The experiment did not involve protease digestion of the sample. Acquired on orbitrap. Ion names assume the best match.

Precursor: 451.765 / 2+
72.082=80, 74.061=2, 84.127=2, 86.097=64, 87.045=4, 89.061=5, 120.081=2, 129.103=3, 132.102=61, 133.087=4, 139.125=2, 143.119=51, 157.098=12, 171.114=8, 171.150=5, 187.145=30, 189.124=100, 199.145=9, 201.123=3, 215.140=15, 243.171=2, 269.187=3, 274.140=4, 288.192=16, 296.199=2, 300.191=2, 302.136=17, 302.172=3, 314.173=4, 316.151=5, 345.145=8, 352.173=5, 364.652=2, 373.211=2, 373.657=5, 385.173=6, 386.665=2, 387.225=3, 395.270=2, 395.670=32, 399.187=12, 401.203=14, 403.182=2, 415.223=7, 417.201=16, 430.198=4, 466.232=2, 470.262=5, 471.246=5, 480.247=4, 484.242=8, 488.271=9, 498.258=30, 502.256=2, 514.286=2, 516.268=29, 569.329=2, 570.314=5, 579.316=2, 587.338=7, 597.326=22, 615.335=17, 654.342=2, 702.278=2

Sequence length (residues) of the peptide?
Residue count: 9.

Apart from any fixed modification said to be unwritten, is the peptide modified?
None to report.

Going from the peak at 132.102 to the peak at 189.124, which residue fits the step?
Difference 57.022, in line with glycine (G) (residue mass 57.021).

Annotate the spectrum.
132.102 = y1; 189.124 = y2; 288.192 = y3; 215.140 = b2; 302.172 = b3; 417.201 = b4; 516.268 = b5; 615.335 = b6; 171.114 = y2-H2O; 399.187 = b4-H2O; 498.258 = b5-H2O; 597.326 = b6-H2O; 74.061 = a1; 187.145 = a2; 488.271 = a5; 587.338 = a6; 129.103 = int(VG-CO); 157.098 = int(VG); 171.150 = int(VV-CO); 199.145 = int(VV); 201.123 = int(LS); 302.136 = int(SDV); 314.173 = int(DVV); 316.151 = int(LSD); 401.203 = int(SDVV); 415.223 = int(LSDV); 72.082 = Imm-V; 86.097 = Imm-L/I

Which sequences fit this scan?
TLSDVVVGL
Est. probability: 0.99

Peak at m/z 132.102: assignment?
Peak m/z 132.102 -> y1: the last residue (L), charge 1+.

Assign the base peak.
The signal at m/z 189.124 corresponds to y2, namely the last 2 residues (GL), charge 1+.

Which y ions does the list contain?
y1, y2 and y3.